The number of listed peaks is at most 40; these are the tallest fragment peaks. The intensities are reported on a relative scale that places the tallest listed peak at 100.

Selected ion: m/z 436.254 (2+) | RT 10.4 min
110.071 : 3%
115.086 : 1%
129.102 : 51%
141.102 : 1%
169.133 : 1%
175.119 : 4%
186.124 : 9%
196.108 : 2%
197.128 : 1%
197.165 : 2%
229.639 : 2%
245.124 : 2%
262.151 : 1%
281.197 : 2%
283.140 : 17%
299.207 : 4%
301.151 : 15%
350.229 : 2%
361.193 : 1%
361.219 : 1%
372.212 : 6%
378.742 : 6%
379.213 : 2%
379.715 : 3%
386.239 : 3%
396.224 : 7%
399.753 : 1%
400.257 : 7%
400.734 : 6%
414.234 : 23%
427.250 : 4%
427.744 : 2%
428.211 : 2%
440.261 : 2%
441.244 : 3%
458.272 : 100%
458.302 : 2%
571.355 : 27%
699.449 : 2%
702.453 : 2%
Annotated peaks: internal-PV-CO = 169.133, y1 = 175.119, internal-GK = 186.124, internal-PV = 197.128, y4 2+ = 229.639, y2-NH3 = 245.124, y2 = 262.151, b3-H2O = 283.140, internal-GKI = 299.207, b3 = 301.151, y6 2+ = 350.229, y3 = 361.219, y7 2+ = 378.742, a4 = 386.239, b4-H2O = 396.224, b4 = 414.234, precursor-H2O 2+ = 427.250, precursor-NH3 2+ = 427.744, y4-H2O = 440.261, y4-NH3 = 441.244, y4 = 458.272, y5 = 571.355, y6 = 699.449
Suggested sequence: DGKIPVSR
Confidence: 99%
Theoretical neutral mass: 870.4923 Da
Share of listed intensity explained: 72%
Neutral mass: 870.493 Da

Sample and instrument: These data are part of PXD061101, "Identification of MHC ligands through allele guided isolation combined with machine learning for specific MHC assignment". The specimen is from Homo sapiens. The study tests how the acetonitrile concentration used to elute MHC class I ligands from C18 cartridges changes which ligands are recovered, including modified peptides and allele-specific ligands. Immunoprecipitated MHC eluates from one cell line lysate were split and eluted with 5%, 20%, 35%, 50% acetonitrile or a sequential mix. The data also support a new MHC class I ligand prediction algorithm. W6/32 immunoprecipitation of MHC class I from CHAPS lysates, TFA elution, split onto C18 Sep-Pak with 5/20/35/50% ACN or sequential elution, C18 desalting; nanoLC (EASY-nLC 1200, C18-AQ, 44 min) on Orbitrap Exploris 480 / Q Exactive, DDA. Recorded for this sample: strain: LP-1; material: cell line MHC class I immunopeptides; extract: 20% acetonitrile C18 elution. The workflow contained no protease digestion step. The data were collected using HCD fragmentation.